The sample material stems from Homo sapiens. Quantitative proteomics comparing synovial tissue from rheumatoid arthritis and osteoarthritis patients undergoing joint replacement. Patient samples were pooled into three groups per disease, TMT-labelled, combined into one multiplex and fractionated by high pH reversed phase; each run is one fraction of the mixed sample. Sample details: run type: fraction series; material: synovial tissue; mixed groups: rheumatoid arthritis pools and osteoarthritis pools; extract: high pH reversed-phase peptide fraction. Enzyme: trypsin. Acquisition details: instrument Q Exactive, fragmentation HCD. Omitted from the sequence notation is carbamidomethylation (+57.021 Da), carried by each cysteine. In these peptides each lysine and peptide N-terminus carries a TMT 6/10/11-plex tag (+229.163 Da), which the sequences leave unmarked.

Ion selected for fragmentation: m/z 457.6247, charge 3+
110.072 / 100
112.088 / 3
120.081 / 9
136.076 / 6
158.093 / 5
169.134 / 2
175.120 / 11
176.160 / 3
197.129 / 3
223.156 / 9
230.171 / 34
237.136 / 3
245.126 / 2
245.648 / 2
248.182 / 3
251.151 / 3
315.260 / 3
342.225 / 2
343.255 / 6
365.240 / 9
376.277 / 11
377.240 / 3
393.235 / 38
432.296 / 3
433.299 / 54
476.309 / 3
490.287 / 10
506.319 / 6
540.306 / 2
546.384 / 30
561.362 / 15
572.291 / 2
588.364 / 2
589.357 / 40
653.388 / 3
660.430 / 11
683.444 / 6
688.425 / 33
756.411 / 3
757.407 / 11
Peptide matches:
* YPVVHIGK, 0.99
Mods: only the fixed ones
Theoretical neutral mass: 1369.8488 Da
Precursor error: +2.6 ppm
Matched intensity: 83%
Protein match: Procollagen-lysine,2-oxoglutarate 5-dioxygenase 2 (PLOD2, O00469)
Protein positions: 154-161
Assigned peaks:
110.072 / 100 immonium H
112.088 / 3 n/a
120.081 / 9 n/a
136.076 / 6 immonium Y
158.093 / 5 n/a
169.134 / 2 internal PV-28
175.120 / 11 n/a
176.160 / 3 n/a
197.129 / 3 internal PV
223.156 / 9 internal HI-28
230.171 / 34 cleaved tag
237.136 / 3 internal VH
245.126 / 2 n/a
245.648 / 2 n/a
248.182 / 3 n/a
251.151 / 3 internal HI
315.260 / 3 n/a
342.225 / 2 y4(2+)
343.255 / 6 n/a
365.240 / 9 a1
376.277 / 11 y1
377.240 / 3 n/a
393.235 / 38 b1
432.296 / 3 n/a
433.299 / 54 y2
476.309 / 3 n/a
490.287 / 10 b2
506.319 / 6 n/a
540.306 / 2 n/a
546.384 / 30 y3
561.362 / 15 a3
572.291 / 2 n/a
588.364 / 2 n/a
589.357 / 40 b3
653.388 / 3 n/a
660.430 / 11 a4
683.444 / 6 y4
688.425 / 33 b4
756.411 / 3 n/a
757.407 / 11 n/a